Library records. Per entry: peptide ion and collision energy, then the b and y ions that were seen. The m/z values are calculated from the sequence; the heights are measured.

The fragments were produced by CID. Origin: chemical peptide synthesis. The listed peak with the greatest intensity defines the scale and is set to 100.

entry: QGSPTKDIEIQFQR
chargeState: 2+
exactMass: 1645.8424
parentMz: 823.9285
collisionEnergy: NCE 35
masses: [273.12, 303.18, 370.17, 414.22, 450.25, 467.26, 471.22, 535.28, 578.30, 588.82, 599.31, 599.31, 639.35, 687.87, 691.39, 714.34, 731.39, 759.90, 820.43, 827.43, 933.52, 956.47, 1048.54, 1069.55, 1176.64, 1197.61, 1277.68, 1344.68, 1374.74, 1461.77, 1472.74, 1518.79]
heights: [4, 7, 1, 3, 27, 3, 7, 2, 55, 14, 8, 8, 4, 78, 84, 10, 35, 23, 2, 2, 77, 11, 100, 7, 22, 4, 7, 4, 20, 3, 6, 1]
annotation: ["b3", "y2", "b4", "b8(2+)", "y3", "y7(2+)", "b5", "b10(2+)", "y4", "y9(2+)", "b11(2+)", "b6", "y10(2+)", "y11(2+)", "y5", "b7", "y12(2+)", "y13(2+)", "y6", "b8", "y7", "b9", "y8", "b10", "y9", "b11", "y10", "b12", "y11", "y12", "b13", "y13"]

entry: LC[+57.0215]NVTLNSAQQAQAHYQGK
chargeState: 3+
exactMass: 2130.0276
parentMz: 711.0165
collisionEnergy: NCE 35
masses: [204.13, 248.13, 274.12, 316.66, 332.19, 352.18, 388.16, 416.21, 451.73, 487.23, 495.26, 515.76, 579.79, 588.28, 615.30, 632.32, 658.82, 701.37, 703.35, 715.84, 772.38, 815.41, 818.90, 822.91, 831.41, 872.44, 900.43, 902.44, 902.45, 929.46, 964.46, 973.48, 1009.48, 1030.51, 1101.54, 1158.57, 1229.59, 1229.60, 1300.63, 1316.63, 1430.68, 1499.73, 1543.76, 1644.81]
heights: [1, 1, 11, 1, 1, 1, 5, 1, 1, 9, 3, 1, 1, 2, 4, 3, 8, 5, 2, 2, 14, 2, 1, 100, 2, 26, 1, 3, 3, 80, 1, 1, 9, 1, 1, 1, 1, 1, 1, 1, 1, 1, 1, 1]
annotation: ["y2", "y4(2+)", "b2", "y5(2+)", "y3", "y6(2+)", "b3", "y7(2+)", "y8(2+)", "b4", "y4", "y9(2+)", "y10(2+)", "b5", "y11(2+)", "y5", "y12(2+)", "b6", "y6", "y13(2+)", "y14(2+)", "b7", "b15(2+)", "y15(2+)", "y7", "y16(2+)", "b16(2+)", "b8", "y8", "y17(2+)", "b17(2+)", "b9", "y18(2+)", "y9", "b10", "y10", "b11", "y11", "b12", "y12", "y13", "b14", "y14", "y15"]

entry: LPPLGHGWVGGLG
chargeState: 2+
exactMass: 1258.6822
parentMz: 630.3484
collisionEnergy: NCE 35
masses: [189.12, 211.14, 246.14, 303.17, 308.18, 308.20, 402.23, 421.28, 478.30, 507.78, 525.28, 536.29, 573.81, 588.31, 592.83, 615.36, 645.34, 672.38, 782.39, 839.42, 858.46, 952.50, 957.53, 1014.55, 1049.55, 1071.57, 1146.61, 1184.66]
heights: [3, 7, 1, 8, 3, 3, 8, 5, 3, 4, 23, 100, 73, 3, 81, 11, 4, 3, 3, 11, 20, 2, 44, 10, 74, 24, 1, 1]
annotation: ["y2", "b2", "y3", "y4", "b6(2+)", "b3", "y5", "b4", "b5", "b10(2+)", "y11(2+)", "b11(2+)", "y12(2+)", "y6", "b12(2+)", "b6", "y7", "b7", "y8", "y9", "b8", "y10", "b9", "b10", "y11", "b11", "y12", "b12"]

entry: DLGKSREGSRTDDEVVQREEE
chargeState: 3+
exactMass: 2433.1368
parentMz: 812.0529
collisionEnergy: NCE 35
masses: [251.14, 277.10, 286.14, 329.19, 395.19, 406.15, 414.23, 422.22, 501.27, 509.25, 543.79, 562.25, 594.31, 651.82, 657.37, 674.80, 690.31, 709.34, 752.85, 773.86, 786.41, 789.37, 796.36, 823.39, 824.87, 843.43, 872.93, 888.44, 889.40, 936.96, 967.45, 1010.96, 1015.01, 1017.48, 1075.01, 1079.53, 1086.57, 1103.52, 1132.51, 1144.05, 1160.06, 1187.61, 1247.54, 1302.64, 1348.59, 1417.67, 1504.69, 1744.85]
heights: [1, 1, 1, 1, 1, 1, 1, 1, 1, 1, 2, 1, 10, 24, 2, 3, 2, 37, 1, 100, 5, 5, 2, 2, 4, 1, 4, 7, 5, 4, 1, 1, 1, 24, 1, 1, 1, 1, 13, 1, 1, 1, 1, 1, 1, 1, 1, 1]
annotation: ["b5(2+)", "y2", "b3", "b6(2+)", "y6(2+)", "y3", "b4", "b8(2+)", "b5", "y8(2+)", "b10(2+)", "y4", "b11(2+)", "b12(2+)", "b6", "y11(2+)", "y5", "b13(2+)", "y12(2+)", "b14(2+)", "b7", "y6", "y13(2+)", "b15(2+)", "y14(2+)", "b8", "b16(2+)", "y7", "y15(2+)", "b17(2+)", "y16(2+)", "y17(2+)", "b18(2+)", "y8", "y18(2+)", "b19(2+)", "b10", "y19(2+)", "y9", "b20(2+)", "y20(2+)", "b11", "y10", "b12", "y11", "b13", "y12", "b16"]

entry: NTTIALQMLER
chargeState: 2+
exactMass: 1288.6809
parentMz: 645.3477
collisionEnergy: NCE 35
masses: [216.10, 304.16, 317.15, 338.68, 395.22, 417.25, 430.23, 487.28, 501.27, 537.80, 548.29, 588.33, 614.35, 676.34, 742.41, 789.43, 860.47, 873.45, 973.55, 986.53, 1074.60, 1115.58, 1175.65]
heights: [13, 31, 5, 1, 1, 16, 10, 1, 12, 8, 32, 3, 23, 42, 13, 41, 100, 9, 33, 24, 33, 11, 1]
annotation: ["b2", "y2", "b3", "y5(2+)", "y6(2+)", "y3", "b4", "y8(2+)", "b5", "y9(2+)", "y4", "y10(2+)", "b6", "y5", "b7", "y6", "y7", "b8", "y8", "b9", "y9", "b10", "y10"]

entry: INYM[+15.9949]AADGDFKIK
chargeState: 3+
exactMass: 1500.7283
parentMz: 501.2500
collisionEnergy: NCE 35
masses: [147.11, 228.13, 260.20, 268.18, 325.70, 354.21, 388.29, 391.20, 411.72, 447.24, 482.76, 535.36, 538.23, 556.28, 609.27, 621.78, 637.81, 650.39, 678.32, 680.31, 694.83, 707.41, 795.33, 822.44, 852.36, 893.47, 964.51, 967.38, 1111.55, 1114.45, 1242.55]
heights: [1, 12, 2, 4, 1, 11, 1, 2, 6, 4, 11, 4, 3, 15, 5, 1, 75, 2, 2, 1, 100, 6, 3, 6, 1, 1, 2, 1, 1, 1, 1]
annotation: ["y1", "b2", "y2", "y4(2+)", "y5(2+)", "y6(2+)", "y3", "b3", "y7(2+)", "y8(2+)", "y9(2+)", "y4", "b4", "y10(2+)", "b5", "b11(2+)", "y11(2+)", "y5", "b12(2+)", "b6", "y12(2+)", "y6", "b7", "y7", "b8", "y8", "y9", "b9", "y10", "b10", "b11"]

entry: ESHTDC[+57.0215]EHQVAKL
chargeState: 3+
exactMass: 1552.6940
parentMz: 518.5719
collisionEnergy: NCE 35
masses: [166.12, 217.08, 228.10, 260.20, 279.68, 285.61, 331.23, 348.21, 354.14, 430.15, 430.30, 455.19, 492.75, 498.68, 550.26, 558.36, 562.71, 570.22, 600.79, 612.24, 647.76, 669.32, 711.81, 712.83, 730.25, 824.46, 859.29, 984.49, 996.35, 1099.52, 1124.41, 1200.57, 1223.47, 1294.51]
heights: [1, 2, 1, 9, 1, 1, 7, 11, 8, 15, 15, 13, 49, 16, 25, 18, 16, 9, 93, 27, 80, 24, 100, 25, 2, 1, 5, 1, 1, 1, 1, 1, 1, 1]
annotation: ["y3(2+)", "b2", "b4(2+)", "y2", "y5(2+)", "b5(2+)", "y3", "y6(2+)", "b3", "b7(2+)", "y4", "b4", "y8(2+)", "b8(2+)", "y9(2+)", "y5", "b9(2+)", "b5", "y10(2+)", "b10(2+)", "b11(2+)", "y11(2+)", "b12(2+)", "y12(2+)", "b6", "y7", "b7", "y8", "b8", "y9", "b9", "y10", "b10", "b11"]

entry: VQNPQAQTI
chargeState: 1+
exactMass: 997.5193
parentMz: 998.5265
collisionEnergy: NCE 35
masses: [342.18, 361.21, 432.25, 439.23, 560.30, 567.29, 638.33, 657.36, 766.38, 771.40, 867.43, 899.46]
heights: [2, 1, 1, 1, 3, 9, 42, 100, 89, 58, 58, 1]
annotation: ["b3", "y3", "y4", "b4", "y5", "b5", "b6", "y6", "b7", "y7", "b8", "y8"]

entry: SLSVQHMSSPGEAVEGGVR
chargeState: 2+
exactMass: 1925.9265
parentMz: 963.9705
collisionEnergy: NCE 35
masses: [274.19, 288.16, 331.21, 387.22, 388.23, 437.22, 479.23, 515.28, 517.27, 529.27, 556.26, 616.34, 638.30, 652.34, 656.30, 687.38, 706.83, 770.36, 770.86, 783.38, 816.42, 820.40, 827.38, 863.91, 870.41, 873.44, 876.91, 920.45, 957.45, 970.50, 1054.50, 1057.53, 1111.52, 1144.56, 1240.56, 1275.60, 1311.60, 1410.67, 1412.66, 1539.71, 1540.72, 1596.73, 1639.79, 1653.75, 1726.82, 1752.82]
heights: [2, 1, 2, 1, 13, 1, 3, 2, 9, 1, 1, 9, 2, 20, 2, 23, 19, 5, 5, 38, 6, 13, 1, 23, 27, 10, 3, 12, 2, 58, 2, 44, 3, 100, 14, 63, 6, 8, 45, 10, 14, 4, 1, 2, 1, 7]
annotation: ["y2", "b3", "y3", "b4", "y4", "y9(2+)", "b9(2+)", "b5", "y5", "y11(2+)", "b11(2+)", "y6", "y13(2+)", "b6", "b13(2+)", "y7", "y14(2+)", "b15(2+)", "y15(2+)", "b7", "y8", "y16(2+)", "b17(2+)", "y17(2+)", "b8", "y9", "b18(2+)", "y18(2+)", "b9", "y10", "b10", "y11", "b11", "y12", "b12", "y13", "b13", "b14", "y14", "b15", "y15", "b16", "y16", "b17", "y17", "b18"]